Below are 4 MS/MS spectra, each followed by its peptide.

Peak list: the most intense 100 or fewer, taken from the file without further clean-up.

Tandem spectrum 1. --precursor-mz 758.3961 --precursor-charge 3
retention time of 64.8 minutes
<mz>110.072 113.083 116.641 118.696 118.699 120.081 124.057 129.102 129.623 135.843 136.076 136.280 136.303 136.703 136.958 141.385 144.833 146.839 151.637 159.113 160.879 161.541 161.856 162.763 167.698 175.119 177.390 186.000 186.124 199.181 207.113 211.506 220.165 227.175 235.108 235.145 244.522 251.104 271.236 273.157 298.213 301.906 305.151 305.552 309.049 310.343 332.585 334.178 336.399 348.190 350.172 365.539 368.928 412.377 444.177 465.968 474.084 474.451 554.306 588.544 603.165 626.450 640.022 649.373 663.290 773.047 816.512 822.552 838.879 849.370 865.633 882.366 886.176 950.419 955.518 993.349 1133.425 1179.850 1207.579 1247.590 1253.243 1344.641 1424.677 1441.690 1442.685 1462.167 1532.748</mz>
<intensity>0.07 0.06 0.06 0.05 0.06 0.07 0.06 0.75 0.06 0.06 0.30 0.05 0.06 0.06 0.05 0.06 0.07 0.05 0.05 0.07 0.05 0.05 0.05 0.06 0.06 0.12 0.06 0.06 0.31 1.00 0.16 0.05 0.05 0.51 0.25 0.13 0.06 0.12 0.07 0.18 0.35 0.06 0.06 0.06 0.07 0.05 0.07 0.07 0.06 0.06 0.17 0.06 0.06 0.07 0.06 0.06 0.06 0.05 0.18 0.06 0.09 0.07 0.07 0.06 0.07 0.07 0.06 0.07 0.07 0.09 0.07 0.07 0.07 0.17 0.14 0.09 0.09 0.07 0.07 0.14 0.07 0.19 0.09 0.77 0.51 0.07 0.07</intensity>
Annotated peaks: 175.119 y1, 663.290 y5, 849.370 y6, 950.419 y7, 1247.590 y10, 1344.641 y11, 1441.690 y12, 227.175 b2, 298.213 b3, 1424.677 y12-17, 199.181 a2, 273.157 int. SGK, 334.178 int. AYV, 348.190 int. IAY, 350.172 int. YVS, 136.076 Imm-Y, 1442.685 y12+i
First choice: IIAYVSGKPPPTVTWNMNER (confidence 0.90)

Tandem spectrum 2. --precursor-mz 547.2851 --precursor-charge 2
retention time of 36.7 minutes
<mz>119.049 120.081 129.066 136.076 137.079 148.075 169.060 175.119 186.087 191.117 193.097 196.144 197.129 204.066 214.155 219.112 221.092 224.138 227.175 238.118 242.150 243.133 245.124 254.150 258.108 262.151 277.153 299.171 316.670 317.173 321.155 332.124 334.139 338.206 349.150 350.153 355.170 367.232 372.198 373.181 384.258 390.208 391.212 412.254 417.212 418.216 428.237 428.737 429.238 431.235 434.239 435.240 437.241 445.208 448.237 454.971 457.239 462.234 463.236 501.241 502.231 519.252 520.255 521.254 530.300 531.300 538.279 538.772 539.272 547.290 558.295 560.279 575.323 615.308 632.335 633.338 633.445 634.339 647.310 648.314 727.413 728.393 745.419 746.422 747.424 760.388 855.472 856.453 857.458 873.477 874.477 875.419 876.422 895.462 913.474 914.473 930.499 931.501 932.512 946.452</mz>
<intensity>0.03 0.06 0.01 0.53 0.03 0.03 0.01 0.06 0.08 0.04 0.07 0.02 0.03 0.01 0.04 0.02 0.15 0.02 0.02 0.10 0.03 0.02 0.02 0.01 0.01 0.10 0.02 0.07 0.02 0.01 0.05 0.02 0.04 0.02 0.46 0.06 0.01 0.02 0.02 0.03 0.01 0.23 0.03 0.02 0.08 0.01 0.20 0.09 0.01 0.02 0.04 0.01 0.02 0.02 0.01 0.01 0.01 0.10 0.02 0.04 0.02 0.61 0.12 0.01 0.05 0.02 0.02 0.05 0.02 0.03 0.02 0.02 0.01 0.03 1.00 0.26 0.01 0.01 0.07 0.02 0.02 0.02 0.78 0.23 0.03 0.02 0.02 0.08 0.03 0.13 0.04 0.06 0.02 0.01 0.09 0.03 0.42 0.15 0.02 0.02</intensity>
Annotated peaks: 175.119 y1, 262.151 y2, 390.208 y3, 519.252 y4, 632.335 y5, 316.670 y5^2, 745.419 y6, 873.477 y7, 437.241 y7^2, 930.499 y8, 221.092 b2, 349.150 b3, 462.234 b4, 575.323 b5, 245.124 y2-17, 372.198 y3-18, 373.181 y3-17, 501.241 y4-18, 615.308 y5-17, 727.413 y6-18, 728.393 y6-17, 855.472 y7-18, 856.453 y7-17, 428.237 y7-18^2, 913.474 y8-17, 457.239 y8-17^2, 332.124 b3-17, 445.208 b4-17, 558.295 b5-17, 193.097 a2, 321.155 a3, 434.239 a4, 538.279 precursor-18^2, 538.772 precursor-17^2, 186.087 int. GQ, 214.155 int. QL-28, 227.175 int. LL, 242.150 int. QL, 243.133 int. LE, 258.108 int. EQ, 299.171 int. GQL, 412.254 int. GQLL, 136.076 Imm-Y, 137.079 Imm-Y+i, 317.173 y5^2+i, 350.153 b3+i, 391.212 y3+i, 428.737 y7-18^2+i, 429.238 y7-18^2+2i, 435.240 a4+i, 463.236 b4+i, 520.255 y4+i, 521.254 y4+2i, 539.272 precursor-17^2+i, 633.338 y5+i, 634.339 y5+2i, 746.422 y6+i, 747.424 y6+2i, 857.458 y7-17+i, 874.477 y7+i, 914.473 y8-17+i, 931.501 y8+i, 932.512 y8+2i
First choice: YGQLLEQSR (confidence 0.99)

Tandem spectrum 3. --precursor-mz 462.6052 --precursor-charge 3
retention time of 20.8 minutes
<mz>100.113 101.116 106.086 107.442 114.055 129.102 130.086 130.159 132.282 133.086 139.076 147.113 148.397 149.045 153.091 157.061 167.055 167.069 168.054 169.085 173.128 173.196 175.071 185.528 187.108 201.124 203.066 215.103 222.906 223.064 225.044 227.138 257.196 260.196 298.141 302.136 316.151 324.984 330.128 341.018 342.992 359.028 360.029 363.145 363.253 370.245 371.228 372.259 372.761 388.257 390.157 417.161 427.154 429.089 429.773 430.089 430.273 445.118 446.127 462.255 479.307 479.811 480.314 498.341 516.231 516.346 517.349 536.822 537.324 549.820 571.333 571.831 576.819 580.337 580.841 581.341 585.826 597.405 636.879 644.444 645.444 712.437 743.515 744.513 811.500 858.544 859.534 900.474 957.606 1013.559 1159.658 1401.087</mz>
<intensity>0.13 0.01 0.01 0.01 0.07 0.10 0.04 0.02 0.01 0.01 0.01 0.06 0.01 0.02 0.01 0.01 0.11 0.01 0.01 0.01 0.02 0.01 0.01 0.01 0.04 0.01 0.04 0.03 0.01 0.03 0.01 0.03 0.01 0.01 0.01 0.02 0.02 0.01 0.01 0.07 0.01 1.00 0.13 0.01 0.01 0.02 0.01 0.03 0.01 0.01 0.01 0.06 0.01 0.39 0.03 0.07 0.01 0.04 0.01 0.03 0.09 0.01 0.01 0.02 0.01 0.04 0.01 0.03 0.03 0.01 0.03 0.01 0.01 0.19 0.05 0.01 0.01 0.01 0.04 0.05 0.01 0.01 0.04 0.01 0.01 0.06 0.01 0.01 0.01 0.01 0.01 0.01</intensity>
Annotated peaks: 147.113 y1, 260.196 y2, 388.257 y3, 516.346 y4, 644.444 y5, 743.515 y6, 372.259 y6^2, 858.544 y7, 429.773 y7^2, 957.606 y8, 479.307 y8^2, 536.822 y9^2, 1159.658 y10, 580.337 y10^2, 636.879 y11^2, 114.055 b1, 227.138 b2, 129.102 y1-18, 130.086 y1-17, 370.245 y3-18, 371.228 y3-17, 498.341 y4-18, 571.333 y10-18^2, 298.141 int. LSD-18, 302.136 int. SDV, 316.151 int. LSD, 330.128 int. DVD, 417.161 int. SDVD, 372.761 y6^2+i, 430.273 y7^2+i, 479.811 y8^2+i, 480.314 y8^2+2i, 517.349 y4+i, 537.324 y9^2+i, 571.831 y10-18^2+i, 580.841 y10^2+i, 581.341 y10^2+2i, 645.444 y5+i, 744.513 y6+i
First choice: [+42.0106]-ALSDVDVKKQIK (confidence 0.99)

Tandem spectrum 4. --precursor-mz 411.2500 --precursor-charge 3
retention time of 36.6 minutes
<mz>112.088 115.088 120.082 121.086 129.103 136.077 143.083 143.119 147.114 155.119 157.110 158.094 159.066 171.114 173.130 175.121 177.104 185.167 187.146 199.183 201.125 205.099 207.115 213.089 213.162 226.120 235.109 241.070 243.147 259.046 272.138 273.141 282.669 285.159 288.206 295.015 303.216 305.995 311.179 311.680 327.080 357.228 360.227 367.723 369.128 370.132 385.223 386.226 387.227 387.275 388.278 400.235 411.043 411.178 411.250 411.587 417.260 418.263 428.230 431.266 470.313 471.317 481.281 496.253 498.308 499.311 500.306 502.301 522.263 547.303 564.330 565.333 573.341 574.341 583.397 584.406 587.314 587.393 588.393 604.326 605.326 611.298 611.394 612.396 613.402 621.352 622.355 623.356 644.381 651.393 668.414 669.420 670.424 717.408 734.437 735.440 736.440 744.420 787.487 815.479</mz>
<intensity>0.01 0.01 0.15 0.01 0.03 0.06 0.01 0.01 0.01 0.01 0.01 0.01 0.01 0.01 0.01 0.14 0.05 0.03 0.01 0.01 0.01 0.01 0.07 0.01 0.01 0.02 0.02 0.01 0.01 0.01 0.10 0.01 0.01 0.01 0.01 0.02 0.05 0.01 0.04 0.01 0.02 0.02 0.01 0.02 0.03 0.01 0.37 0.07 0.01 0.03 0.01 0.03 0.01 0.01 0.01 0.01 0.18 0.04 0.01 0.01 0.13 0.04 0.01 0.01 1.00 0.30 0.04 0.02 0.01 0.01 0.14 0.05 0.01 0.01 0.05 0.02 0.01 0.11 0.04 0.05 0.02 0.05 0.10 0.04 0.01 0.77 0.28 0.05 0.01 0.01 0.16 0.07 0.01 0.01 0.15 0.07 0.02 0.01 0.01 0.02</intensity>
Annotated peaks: 175.121 y1, 303.216 y2, 417.260 y3, 564.330 y4, 282.669 y4^2, 621.352 y5, 311.179 y5^2, 734.437 y6, 367.723 y6^2, 272.138 b2, 385.223 b3, 498.308 b4, 611.394 b5, 668.414 b6, 815.479 b7, 157.110 y1-18, 158.094 y1-17, 400.235 y3-17, 547.303 y4-17, 604.326 y5-17, 717.408 y6-17, 481.281 b4-17, 651.393 b6-17, 357.228 a3, 470.313 a4, 583.397 a5, 787.487 a7, 411.250 precursor^3, 143.119 int. LG-28, 171.114 int. LG, 177.104 int. GF-28, 205.099 int. GF, 243.147 int. NK, 431.266 int. LLGF, 112.088 Imm-R-17, 120.082 Imm-F, 121.086 Imm-F+i, 273.141 b2+i, 311.680 y5^2+i, 386.226 b3+i, 387.227 b3+2i, 411.587 precursor^3+i, 418.263 y3+i, 471.317 a4+i, 499.311 b4+i, 565.333 y4+i, 584.406 a5+i, 605.326 y5-17+i, 612.396 b5+i, 613.402 b5+2i, 622.355 y5+i, 623.356 y5+2i, 669.420 b6+i, 670.424 b6+2i, 735.440 y6+i, 736.440 y6+2i
First choice: RDLLLGFNKR (confidence 0.99)

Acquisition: The sample derives from Homo sapiens. Digestion enzyme: trypsin. Fragment ions were generated by HCD.